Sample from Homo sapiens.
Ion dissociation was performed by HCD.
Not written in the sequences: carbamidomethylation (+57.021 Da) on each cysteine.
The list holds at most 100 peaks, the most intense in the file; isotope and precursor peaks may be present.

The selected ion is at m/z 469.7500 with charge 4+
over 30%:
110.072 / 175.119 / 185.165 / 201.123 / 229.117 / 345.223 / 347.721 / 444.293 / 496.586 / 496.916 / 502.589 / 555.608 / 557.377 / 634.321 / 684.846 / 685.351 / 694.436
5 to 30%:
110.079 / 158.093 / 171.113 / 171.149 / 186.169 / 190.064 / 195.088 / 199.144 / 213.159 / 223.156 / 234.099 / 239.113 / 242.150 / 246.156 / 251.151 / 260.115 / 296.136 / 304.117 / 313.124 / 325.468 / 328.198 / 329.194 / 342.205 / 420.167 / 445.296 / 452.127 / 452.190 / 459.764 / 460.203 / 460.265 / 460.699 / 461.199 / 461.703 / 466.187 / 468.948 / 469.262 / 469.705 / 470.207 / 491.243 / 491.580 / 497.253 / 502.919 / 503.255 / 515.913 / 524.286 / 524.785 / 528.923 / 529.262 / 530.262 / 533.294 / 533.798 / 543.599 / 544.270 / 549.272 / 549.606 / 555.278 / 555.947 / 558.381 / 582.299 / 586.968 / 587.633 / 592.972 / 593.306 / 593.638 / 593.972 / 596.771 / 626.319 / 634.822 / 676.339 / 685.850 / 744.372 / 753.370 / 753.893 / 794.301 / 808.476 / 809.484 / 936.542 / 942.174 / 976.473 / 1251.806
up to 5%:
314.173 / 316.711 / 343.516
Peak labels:
110.072 → Imm-H
158.093 → y1-NH3
171.113 → int. LG
171.149 → int. VV-CO
175.119 → y1
185.165 → a2
186.169 → a2 13C
199.144 → int. VV
213.159 → b2
223.156 → int. HL-CO
239.113 → int. TH
246.156 → y2
251.151 → int. HL
296.136 → int. GTH
328.198 → y3-NH3
345.223 → y3
347.721 → y6++
444.293 → y4
445.296 → y4 13C
502.589 → y13+++
502.919 → y13+++ 13C
503.255 → y13+++ 13C2
524.286 → y9-H2O++
524.785 → y9-H2O++ 13C
533.294 → y9++
533.798 → y9++ 13C
544.270 → b15+++
555.278 → y15+++
555.608 → y15+++ 13C
555.947 → y15+++ 13C2
557.377 → y5
558.381 → y5 13C
582.299 → y10-NH3++
592.972 → y16+++
593.306 → y16+++ 13C
593.638 → y16+++ 13C2
593.972 → y16+++ 13C3
634.321 → y11++
634.822 → y11++ 13C
676.339 → y12-NH3++
684.846 → y12++
685.351 → y12++ 13C
685.850 → y12++ 13C2
694.436 → y6
744.372 → y13-H2O++
753.370 → y13++
808.476 → y7
809.484 → y7 13C
936.542 → y8
Rank 1: VLGTHTSDEQNHLVVAR (0.90)
Elemental formula: C79H130N26O27
Precursor error: +5.9 ppm
Backbone bonds with an ion: 14 of 16
From protein: Histone-binding protein RBBP7 (RBBP7, Q16576)
Location: 66-82
Neutral mass: 1874.971 Da
Residues whose order the peaks leave open: G3-T4, S7-D8